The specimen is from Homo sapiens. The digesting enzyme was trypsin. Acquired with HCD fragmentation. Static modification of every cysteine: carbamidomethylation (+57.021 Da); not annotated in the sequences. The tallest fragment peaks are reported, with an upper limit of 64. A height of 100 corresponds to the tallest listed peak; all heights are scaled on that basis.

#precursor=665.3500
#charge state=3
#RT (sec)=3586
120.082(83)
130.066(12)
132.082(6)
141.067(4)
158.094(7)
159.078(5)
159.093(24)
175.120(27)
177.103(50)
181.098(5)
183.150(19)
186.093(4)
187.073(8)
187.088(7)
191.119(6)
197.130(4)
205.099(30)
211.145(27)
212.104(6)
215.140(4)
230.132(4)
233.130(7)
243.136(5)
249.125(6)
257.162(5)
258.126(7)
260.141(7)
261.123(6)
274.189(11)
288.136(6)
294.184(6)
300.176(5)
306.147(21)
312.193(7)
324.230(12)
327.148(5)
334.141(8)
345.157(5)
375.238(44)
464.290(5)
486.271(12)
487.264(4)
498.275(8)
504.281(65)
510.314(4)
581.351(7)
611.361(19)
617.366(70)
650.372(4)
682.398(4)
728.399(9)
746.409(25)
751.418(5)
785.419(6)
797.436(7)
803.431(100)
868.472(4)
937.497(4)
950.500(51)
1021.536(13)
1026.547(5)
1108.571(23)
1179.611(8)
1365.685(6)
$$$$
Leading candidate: GFTPLIWASAFGEIETVR - 90%
Peak annotations: imm F 120.082, internal AS-H2O 141.067, y1-NH3 158.094, internal AS 159.078, imm W 159.093, y1 175.120, a2 177.103, internal PL-CO 183.150, internal GE 187.073, b2-H2O 187.088, b2 205.099, internal PL 211.145, internal EI-CO 215.140, internal WA-CO 230.132, internal EI 243.136, internal FT 249.125, y2-NH3 257.162, internal WA 258.126, y2 274.189, b3-H2O 288.136, internal TPL-H2O 294.184, b3 306.147, internal TPL 312.193, internal PLI 324.230, internal WAS-H2O 327.148, internal FGE 334.141, internal WAS 345.157, y3 375.238, y4-H2O 486.271, b5-H2O 498.275, y4 504.281, internal PLIW 510.314, internal PLIWA 581.351, b6-H2O 611.361, y5 617.366, y6-H2O 728.399, y6 746.409, y7-H2O 785.419, b7-H2O 797.436, y7 803.431, b8-H2O 868.472, y8 950.500, y9 1021.536, b10-H2O 1026.547, y10 1108.571, y11 1179.611, y12 1365.685